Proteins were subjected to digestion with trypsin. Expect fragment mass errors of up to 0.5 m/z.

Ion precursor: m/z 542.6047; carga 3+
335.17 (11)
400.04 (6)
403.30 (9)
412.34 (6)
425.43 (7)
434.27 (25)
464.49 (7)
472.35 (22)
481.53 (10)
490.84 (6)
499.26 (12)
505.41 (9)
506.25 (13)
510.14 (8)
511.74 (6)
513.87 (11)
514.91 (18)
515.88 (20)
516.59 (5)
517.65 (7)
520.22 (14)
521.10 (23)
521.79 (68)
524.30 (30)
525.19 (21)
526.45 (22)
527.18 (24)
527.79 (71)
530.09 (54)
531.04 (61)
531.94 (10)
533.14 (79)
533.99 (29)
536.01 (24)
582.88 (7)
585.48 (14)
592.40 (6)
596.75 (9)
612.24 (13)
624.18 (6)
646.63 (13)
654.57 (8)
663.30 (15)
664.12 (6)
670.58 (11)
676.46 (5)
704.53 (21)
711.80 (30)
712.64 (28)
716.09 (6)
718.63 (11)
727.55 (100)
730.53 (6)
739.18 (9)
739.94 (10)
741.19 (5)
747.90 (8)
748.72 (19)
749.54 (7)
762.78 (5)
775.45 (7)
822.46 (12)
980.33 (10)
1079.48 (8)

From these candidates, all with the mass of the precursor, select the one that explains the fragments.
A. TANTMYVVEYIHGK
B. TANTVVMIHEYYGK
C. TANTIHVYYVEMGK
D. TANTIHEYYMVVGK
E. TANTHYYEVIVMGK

E - TANTHYYEVIVMGK. Matched ions (b and y): 6 for A, 7 for B, 9 for C, 6 for D and 14 for E.

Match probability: 0.99
Marked peaks: 727.55 -> y(12)^2+ | 711.80 -> b(12)^2+ | 434.27 -> y(4) | 646.63 -> b(11)^2+ or y(6) | 670.58 -> y(11)^2+ | 335.17 -> y(3) | 980.33 -> b(8) | 596.75 -> b(10)^2+ | 1079.48 -> b(9) | 775.45 -> y(7) | 490.84 -> b(8)^2+ | 762.78 -> y(13)^2+